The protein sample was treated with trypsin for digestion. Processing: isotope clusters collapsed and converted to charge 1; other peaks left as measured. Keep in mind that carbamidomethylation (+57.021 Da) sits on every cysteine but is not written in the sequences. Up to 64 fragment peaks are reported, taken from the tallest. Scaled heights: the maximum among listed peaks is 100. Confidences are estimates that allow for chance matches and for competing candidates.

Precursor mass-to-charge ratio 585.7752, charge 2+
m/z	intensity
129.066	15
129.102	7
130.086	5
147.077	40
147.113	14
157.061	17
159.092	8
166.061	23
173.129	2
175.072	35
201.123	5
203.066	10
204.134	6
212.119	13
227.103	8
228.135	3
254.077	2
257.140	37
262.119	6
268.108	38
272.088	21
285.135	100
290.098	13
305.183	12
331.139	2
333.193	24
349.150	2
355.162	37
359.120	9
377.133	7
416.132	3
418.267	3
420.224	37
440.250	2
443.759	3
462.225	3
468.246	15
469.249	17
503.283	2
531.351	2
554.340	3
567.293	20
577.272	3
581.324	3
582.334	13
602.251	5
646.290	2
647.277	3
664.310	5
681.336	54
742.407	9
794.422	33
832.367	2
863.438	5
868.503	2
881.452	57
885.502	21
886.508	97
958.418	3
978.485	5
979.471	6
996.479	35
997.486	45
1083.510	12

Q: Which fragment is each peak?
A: [(129.102, "y1-H2O"), (130.086, "y1-NH3"), (147.077, "a2"), (147.113, "y1"), (157.061, "b2-H2O"), (159.092, "immonium W"), (173.129, "SL-CO internal"), (175.072, "b2"), (201.123, "SL internal"), (203.066, "SD internal"), (228.135, "LN internal"), (262.119, "NF internal"), (272.088, "b3-H2O"), (290.098, "b3"), (331.139, "NFS-H2O internal"), (333.193, "y2"), (349.150, "NFS internal"), (359.120, "b4-H2O"), (377.133, "b4"), (420.224, "y3"), (567.293, "y4"), (664.310, "y5-NH3"), (681.336, "y5"), (794.422, "y6"), (863.438, "y7-H2O"), (881.452, "y7"), (996.479, "y8"), (1083.510, "y9")]

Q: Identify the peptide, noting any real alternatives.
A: SSDSLNFSWK (99%)

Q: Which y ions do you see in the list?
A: y1, y2, y3, y4, y5, y6, y7, y8 and y9.

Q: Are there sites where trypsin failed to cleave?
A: No.

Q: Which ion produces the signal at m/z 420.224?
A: m/z 420.224, ion y3, the last 3 residues (SWK), charge 1+.